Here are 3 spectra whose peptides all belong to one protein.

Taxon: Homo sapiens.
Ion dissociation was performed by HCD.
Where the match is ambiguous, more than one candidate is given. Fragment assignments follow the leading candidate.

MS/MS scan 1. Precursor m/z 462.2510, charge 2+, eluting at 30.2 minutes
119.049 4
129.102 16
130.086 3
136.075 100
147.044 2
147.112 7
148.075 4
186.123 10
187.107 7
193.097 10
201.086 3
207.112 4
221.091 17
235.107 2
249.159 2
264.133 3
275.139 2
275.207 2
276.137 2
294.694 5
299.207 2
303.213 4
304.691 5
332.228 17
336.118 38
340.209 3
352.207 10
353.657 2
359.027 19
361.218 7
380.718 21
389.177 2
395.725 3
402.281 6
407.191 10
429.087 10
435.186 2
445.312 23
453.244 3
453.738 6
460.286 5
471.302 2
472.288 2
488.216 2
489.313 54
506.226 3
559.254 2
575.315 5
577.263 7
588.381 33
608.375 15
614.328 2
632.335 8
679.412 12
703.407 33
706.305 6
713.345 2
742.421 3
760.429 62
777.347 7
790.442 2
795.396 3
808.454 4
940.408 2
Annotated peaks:
147.112 y1
303.213 y2
402.281 y3
489.313 y4
588.381 y5
294.694 y5++
703.407 y6
352.207 y6++
760.429 y7
380.718 y7++
221.091 b2
336.118 b3
435.186 b4
129.102 y1-H2O
130.086 y1-NH3
471.302 y4-H2O
472.288 y4-NH3
742.421 y7-H2O
193.097 a2
407.191 a4
453.244 precursor-H2O++
453.738 precursor-NH3++
187.107 internal-VS
136.075 imm. Y
Best hit: YGDVSVRK - 0.99

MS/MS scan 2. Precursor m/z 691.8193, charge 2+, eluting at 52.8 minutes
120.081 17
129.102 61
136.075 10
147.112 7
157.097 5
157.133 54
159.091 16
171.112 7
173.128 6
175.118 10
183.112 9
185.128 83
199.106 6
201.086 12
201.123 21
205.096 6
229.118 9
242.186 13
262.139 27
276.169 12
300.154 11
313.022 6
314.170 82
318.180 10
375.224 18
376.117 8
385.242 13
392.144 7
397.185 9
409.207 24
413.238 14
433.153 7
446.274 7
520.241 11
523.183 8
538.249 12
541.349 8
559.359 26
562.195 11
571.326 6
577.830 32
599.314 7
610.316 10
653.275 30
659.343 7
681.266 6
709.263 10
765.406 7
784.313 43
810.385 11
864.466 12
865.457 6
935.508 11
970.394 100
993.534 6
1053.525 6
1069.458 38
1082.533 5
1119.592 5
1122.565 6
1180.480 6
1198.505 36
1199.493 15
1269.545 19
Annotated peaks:
262.139 y2
409.207 y3
538.249 y4
653.275 y5
784.313 y6
970.394 y7
1069.458 y8
1198.505 y9
1269.545 y10
185.128 b2
314.170 b3
413.238 b4
599.314 b5
520.241 y4-H2O
157.133 a2
385.242 a4
571.326 a5
201.086 internal-AE
201.123 internal-EV-CO
229.118 internal-EV
276.169 internal-FK
300.154 internal-AEV
376.117 internal-MDE
392.144 internal-DEF
433.153 internal-WMD
523.183 internal-MDEF
562.195 internal-WMDE
120.081 imm. F
159.091 imm. W
Best hit: LAEVWMDEFKD - 0.99

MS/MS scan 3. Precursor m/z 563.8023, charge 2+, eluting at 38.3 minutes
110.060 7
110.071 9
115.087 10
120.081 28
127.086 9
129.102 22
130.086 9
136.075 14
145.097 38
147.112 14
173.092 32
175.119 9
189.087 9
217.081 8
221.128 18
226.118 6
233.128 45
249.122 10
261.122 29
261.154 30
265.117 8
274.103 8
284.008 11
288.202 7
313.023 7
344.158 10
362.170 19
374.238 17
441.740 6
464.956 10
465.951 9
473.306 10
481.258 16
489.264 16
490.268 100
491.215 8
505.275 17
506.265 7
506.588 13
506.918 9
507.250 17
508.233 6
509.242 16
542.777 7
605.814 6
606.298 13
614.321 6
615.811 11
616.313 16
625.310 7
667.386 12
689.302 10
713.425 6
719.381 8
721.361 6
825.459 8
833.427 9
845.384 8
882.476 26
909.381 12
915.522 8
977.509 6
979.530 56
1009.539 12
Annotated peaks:
147.112 y1
261.154 y2
374.238 y3
473.306 y4
667.386 y6
825.459 y8
882.476 y9
441.740 y9++
979.530 y10
490.268 y10++
129.102 y1-H2O
130.086 y1-NH3
481.258 y10-H2O++
110.071 imm. H
120.081 imm. F
Best hit: FPGGTGHVINK - 0.99

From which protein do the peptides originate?
Polypeptide N-acetylgalactosaminyltransferase 13 (GALNT13, Q8IUC8).

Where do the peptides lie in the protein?
FPGGTGHVINK (353-363), LAEVWMDEFKD (368-378), YGDVSVRK (392-399).

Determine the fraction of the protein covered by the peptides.
5% (30 of 556 residues).